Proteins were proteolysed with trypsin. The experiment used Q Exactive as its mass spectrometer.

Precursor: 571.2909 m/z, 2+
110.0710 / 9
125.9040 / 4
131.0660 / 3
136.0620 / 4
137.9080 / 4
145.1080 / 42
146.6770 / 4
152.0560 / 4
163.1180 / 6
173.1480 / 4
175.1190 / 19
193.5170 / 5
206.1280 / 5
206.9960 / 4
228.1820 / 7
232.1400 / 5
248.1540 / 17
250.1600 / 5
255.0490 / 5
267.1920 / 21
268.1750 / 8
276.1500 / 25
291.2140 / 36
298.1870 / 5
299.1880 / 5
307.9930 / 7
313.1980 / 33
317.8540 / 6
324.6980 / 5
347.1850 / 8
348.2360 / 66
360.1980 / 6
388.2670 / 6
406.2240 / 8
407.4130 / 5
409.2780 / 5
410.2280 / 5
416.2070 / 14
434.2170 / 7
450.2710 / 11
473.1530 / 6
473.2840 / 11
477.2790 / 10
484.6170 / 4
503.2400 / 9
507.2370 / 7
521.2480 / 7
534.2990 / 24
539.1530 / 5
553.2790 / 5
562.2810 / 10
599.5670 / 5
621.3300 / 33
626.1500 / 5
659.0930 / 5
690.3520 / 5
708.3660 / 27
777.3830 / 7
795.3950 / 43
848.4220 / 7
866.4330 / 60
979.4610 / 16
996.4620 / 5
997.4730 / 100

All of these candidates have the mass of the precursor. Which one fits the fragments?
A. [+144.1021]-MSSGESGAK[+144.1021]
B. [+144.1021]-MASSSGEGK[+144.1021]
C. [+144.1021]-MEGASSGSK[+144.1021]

[+144.1021]-MASSSGEGK[+144.1021], listed as B.

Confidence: very high
Explained peaks:
  145.11 tag ion
  248.15 a1
  276.15 b1
  291.21 y1
  347.19 b2
  348.24 y2
  406.22 a3
  416.21 b3-H2O
  434.22 b3
  477.28 y3
  503.24 b4-H2O
  521.25 b4
  534.30 y4
  562.28 precursor-H2O++
  621.33 y5
  690.35 y6-H2O
  708.37 y6
  777.38 y7-H2O
  795.40 y7
  848.42 y8-H2O
  866.43 y8